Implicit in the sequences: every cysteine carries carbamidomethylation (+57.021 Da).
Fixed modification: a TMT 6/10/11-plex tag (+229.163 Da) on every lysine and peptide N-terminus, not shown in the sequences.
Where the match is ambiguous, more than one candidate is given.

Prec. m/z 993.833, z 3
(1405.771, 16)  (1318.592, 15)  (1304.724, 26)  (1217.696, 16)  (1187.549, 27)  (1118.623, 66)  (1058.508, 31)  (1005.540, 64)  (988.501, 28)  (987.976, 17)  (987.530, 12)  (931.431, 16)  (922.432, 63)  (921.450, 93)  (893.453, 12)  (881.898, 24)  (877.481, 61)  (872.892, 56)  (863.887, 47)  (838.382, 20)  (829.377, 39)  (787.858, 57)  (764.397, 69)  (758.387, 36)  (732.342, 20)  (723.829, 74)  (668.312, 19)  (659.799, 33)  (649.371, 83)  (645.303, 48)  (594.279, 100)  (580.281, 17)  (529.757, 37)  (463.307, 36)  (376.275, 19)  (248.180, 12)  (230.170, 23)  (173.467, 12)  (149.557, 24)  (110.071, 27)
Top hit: EGNDLYHEMQQTSVIQLDGESK
Certainty: 0.99
Monoisotopic mass: 2978.4697 Da; Cleavages seen: 17 of 21; Protein match: ATP synthase subunit beta (CTHT_0006240, G0RYC9); Location: 235-256; Organism: Chaetomium thermophilum; Neutral mass: 2978.477 Da
Fragment assignments:
376.275: y1
463.307: y2
649.371: y4
764.397: y5
877.481: y6
1005.540: y7
1118.623: y8
1217.696: y9
1304.724: y10
1405.771: y11
645.303: b4
758.387: b5
921.450: b6
1058.508: b7
529.757: b7++
1187.549: b8
594.279: b8++
1318.592: b9
659.799: b9++
723.829: b10++
787.858: b11++
838.382: b12++
881.898: b13++
931.431: b14++
987.976: b15++
987.530: y7-H2O
829.377: b12-H2O++
872.892: b13-H2O++
922.432: b14-H2O++
893.453: a6
110.071: imm. H
230.170: tag ion

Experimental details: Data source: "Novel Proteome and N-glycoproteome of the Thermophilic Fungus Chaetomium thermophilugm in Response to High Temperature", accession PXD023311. The sample comes from Thermochaetoides thermophila. Recorded for this sample: strain: CGMCC 3.17990; material: mycelium; medium: CCM medium; time: 3 days growth; temperature: 30, 50 and 55 °C mixed in one TMT set; fraction: 15. Digestion of the proteins employed trypsin. MS2 spectra: HCD, acquired on Q Exactive Plus.